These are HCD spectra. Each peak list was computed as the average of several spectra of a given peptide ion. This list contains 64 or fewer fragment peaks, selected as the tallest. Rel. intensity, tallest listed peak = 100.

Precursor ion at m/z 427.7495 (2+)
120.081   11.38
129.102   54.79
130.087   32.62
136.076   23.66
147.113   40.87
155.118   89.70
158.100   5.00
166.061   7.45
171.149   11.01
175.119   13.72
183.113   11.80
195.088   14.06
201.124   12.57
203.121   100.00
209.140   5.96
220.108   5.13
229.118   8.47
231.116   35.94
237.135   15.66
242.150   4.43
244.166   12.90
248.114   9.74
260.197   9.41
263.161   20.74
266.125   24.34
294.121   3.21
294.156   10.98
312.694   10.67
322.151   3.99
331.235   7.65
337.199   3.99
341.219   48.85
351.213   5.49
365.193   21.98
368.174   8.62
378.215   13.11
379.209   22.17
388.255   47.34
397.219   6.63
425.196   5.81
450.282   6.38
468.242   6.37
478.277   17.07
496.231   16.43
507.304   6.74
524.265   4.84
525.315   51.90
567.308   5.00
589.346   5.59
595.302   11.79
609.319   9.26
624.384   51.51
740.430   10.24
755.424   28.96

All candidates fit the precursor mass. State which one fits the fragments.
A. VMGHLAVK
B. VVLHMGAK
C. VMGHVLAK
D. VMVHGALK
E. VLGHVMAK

Choice D (VMVHGALK).

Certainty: 0.99
Peak identities:
mz,ion
147.113,y1
260.197,y2
331.235,y3
388.255,y4
525.315,y5
263.161,y5^2
624.384,y6
312.694,y6^2
755.424,y7
378.215,y7^2
231.116,b2
524.265,b5
595.302,b6
129.102,y1-H2O
130.087,y1-NH3
203.121,a2
567.308,a6
195.088,internal HG
209.140,internal VH-CO
237.135,internal VH
242.150,internal GAL
266.125,internal HGA
294.156,internal VHG
365.193,internal VHGA
368.174,internal MVH
379.209,internal HGAL
425.196,internal MVHG